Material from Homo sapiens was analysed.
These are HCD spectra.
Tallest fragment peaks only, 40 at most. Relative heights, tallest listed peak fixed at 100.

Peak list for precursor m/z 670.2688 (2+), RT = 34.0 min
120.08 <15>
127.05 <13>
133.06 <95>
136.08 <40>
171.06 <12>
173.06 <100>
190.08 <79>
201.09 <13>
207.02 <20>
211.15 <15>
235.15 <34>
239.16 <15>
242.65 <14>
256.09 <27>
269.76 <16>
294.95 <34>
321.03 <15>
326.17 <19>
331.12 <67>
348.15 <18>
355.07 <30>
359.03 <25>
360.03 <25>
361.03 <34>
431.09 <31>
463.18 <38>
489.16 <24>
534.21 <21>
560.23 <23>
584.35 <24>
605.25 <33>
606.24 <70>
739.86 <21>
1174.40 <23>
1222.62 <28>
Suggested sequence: EDFDVEAADSAGN
Estimated confidence: 0.99
Modifications: none
Formula: C54H78N14O26
Order not fixed by the main ion series: E1-V5, S10-A11
Ions assigned: y2-NH3 at 173.06; y1 at 133.06; y2 at 190.08; b5 at 606.24; y4-NH3 at 331.12; y5 at 463.18; y7 at 605.25; b4-H2O at 489.16; y6 at 534.21; y4 at 348.15; imm. F at 120.08; internal EA at 201.09